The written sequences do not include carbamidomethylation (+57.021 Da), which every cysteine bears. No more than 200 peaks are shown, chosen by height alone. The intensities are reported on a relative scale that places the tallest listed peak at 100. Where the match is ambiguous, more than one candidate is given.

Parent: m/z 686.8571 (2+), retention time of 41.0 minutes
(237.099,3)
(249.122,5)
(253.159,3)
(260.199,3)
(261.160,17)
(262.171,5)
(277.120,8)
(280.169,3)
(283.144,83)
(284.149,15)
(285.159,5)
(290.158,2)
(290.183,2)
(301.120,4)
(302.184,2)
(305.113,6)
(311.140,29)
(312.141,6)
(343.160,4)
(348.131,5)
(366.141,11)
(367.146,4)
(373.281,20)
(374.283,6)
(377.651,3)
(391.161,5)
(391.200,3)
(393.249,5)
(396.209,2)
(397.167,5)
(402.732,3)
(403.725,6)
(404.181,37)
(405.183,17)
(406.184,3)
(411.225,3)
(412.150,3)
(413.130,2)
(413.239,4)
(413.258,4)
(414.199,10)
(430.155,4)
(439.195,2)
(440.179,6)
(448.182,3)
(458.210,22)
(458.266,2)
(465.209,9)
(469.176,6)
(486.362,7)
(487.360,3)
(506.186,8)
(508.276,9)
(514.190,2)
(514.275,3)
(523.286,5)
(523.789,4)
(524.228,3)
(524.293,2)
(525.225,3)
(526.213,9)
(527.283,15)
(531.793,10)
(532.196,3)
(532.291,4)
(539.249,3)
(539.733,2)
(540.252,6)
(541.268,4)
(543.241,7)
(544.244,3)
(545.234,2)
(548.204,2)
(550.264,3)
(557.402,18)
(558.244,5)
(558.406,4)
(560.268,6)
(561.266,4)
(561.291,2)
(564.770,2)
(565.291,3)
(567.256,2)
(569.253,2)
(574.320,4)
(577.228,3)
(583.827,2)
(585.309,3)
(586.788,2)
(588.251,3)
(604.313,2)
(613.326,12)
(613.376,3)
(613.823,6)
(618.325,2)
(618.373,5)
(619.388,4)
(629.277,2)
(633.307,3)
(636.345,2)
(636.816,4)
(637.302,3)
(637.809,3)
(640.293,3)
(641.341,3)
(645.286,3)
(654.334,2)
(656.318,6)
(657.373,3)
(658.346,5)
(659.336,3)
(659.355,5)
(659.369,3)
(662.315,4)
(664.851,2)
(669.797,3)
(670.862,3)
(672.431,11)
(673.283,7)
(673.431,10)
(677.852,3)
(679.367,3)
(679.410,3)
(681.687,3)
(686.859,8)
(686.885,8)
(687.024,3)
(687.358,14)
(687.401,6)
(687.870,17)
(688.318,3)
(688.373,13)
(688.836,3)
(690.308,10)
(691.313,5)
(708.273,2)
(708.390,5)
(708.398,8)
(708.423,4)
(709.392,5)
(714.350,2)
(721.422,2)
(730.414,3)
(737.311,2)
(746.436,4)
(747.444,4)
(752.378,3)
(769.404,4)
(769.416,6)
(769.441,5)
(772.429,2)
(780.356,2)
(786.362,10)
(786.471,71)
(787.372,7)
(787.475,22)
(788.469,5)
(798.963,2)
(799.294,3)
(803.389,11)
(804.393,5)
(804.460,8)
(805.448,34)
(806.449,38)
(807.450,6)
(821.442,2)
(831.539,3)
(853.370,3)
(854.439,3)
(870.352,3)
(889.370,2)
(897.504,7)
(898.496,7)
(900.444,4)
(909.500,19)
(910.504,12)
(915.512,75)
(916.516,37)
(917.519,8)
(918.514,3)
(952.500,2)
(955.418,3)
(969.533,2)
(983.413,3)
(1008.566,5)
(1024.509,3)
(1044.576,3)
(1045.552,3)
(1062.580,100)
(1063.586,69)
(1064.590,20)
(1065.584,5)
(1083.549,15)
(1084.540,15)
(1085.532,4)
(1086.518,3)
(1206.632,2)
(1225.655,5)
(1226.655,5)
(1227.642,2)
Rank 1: FYFENDALLIK (99%)
Modified residues: none
Molecular formula: C67H97N13O18
Calculated mass: 1371.7075 Da
Mass error: -5.7 ppm
Intensity explained: 50%
Bonds covered: 9 of 10
Source protein: DUF937 domain containing protein (BB050_01233, A0AAC9D2D2)
Position in protein: 24-34
Observed mass: 1371.700 Da
Residues whose order the peaks leave open: I10-K11
Ions assigned: 1062.580 -> y9 | 283.144 -> a2 | 915.512 -> y8 | 786.471 -> y7 | 1063.586 -> y9 13C | 916.516 -> y8 13C | 311.140 -> b2 | 787.475 -> y7 13C | 458.210 -> b3 | 1064.590 -> y9 13C2 | 373.281 -> y3 | 557.402 -> y5 | 284.149 -> a2 13C | 687.358 -> parent++ 13C | 613.326 -> y10++ | 672.431 -> y6 | 414.199 -> internal NDAL | 531.793 -> y9++ | 686.859 -> parent++ | 277.120 -> internal FE | 506.186 -> internal FEND | 917.519 -> y8 13C2 | 486.362 -> y4 | 898.496 -> y8-NH3 | 897.504 -> y8-H2O | 440.179 -> internal YFE | 613.823 -> y10++ 13C | 312.141 -> b2 13C | 374.283 -> y3 13C | 769.441 -> y7-NH3 | 1225.655 -> y10 | 249.122 -> internal FE-CO | 523.286 -> y9-NH3++ | 1226.655 -> y10 13C | 391.161 -> internal FEN | 1065.584 -> y9 13C3 | 413.239 -> internal DALL | 430.155 -> internal ENDA | 523.789 -> y9-NH3++ 13C | 532.291 -> y9++ 13C | 558.406 -> y5 13C | 260.199 -> y2 | 677.852 -> parent-H2O++ | 918.514 -> y8 13C3 | 983.413 -> b8-NH3 | 1044.576 -> y9-H2O | 1045.552 -> y9-NH3 | 799.294 -> b6-NH3 | 524.293 -> y9-NH3++ 13C2 | 604.313 -> y10-H2O++ | 458.266 -> y8++

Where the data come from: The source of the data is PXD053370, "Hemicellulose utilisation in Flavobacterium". The specimen is from Flavobacterium sp. F52. Experimental condition: material: whole cells; medium: minimal A medium with glucose. The enzyme used for digestion was trypsin. Instrument | Orbitrap Fusion.